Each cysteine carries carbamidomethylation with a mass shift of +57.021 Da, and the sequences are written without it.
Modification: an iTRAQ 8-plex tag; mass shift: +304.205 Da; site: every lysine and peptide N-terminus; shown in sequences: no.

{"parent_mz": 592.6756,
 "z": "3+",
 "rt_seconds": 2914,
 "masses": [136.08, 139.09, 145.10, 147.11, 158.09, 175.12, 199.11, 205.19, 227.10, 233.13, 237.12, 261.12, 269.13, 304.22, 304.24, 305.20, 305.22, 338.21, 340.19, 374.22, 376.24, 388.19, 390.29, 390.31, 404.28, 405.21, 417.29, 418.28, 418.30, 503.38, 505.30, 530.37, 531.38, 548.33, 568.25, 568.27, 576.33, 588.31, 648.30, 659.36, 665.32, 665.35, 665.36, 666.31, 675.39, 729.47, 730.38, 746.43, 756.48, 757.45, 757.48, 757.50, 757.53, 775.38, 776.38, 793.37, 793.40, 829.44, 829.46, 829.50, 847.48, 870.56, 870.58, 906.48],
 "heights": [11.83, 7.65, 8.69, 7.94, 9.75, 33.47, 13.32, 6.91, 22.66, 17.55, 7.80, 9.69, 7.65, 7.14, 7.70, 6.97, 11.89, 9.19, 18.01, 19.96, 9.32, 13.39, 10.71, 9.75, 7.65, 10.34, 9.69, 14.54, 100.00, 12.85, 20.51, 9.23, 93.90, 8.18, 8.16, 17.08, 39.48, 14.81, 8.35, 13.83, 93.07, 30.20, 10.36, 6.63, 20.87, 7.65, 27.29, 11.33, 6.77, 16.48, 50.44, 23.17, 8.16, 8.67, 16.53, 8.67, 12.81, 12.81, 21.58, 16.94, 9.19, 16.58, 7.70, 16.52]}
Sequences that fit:
  LLPELLQPYTER (0.99)
Precursor mass error: -4.8 ppm; Share of listed intensity explained: 50%; Cleavages seen: 9 of 11; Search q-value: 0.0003; Species: Felis catus
What each peak is: 418.30 = b1; 531.38 = b2; 665.32 = y5; 757.48 = b4; 175.12 = y1; 227.10 = internal PE; 340.19 = internal LPE; 233.13 = internal PY-CO; 568.27 = y4; 870.56 = b5; 906.48 = y7; 388.19 = y6-H2O++; 199.11 = internal PE-CO; 503.38 = a2; 405.21 = y3; 158.09 = y1-NH3; 261.12 = internal PY; 775.38 = y6-H2O; 793.37 = y6; 648.30 = y5-NH3

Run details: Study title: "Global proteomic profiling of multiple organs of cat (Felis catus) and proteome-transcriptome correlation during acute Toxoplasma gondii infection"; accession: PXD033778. Organism of origin: Felis catus. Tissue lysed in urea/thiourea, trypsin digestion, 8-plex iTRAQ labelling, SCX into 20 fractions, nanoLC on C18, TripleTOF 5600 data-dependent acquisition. Sample conditions: time: 7 days post-infection. The protease here was trypsin. Spectra from TripleTOF 5600.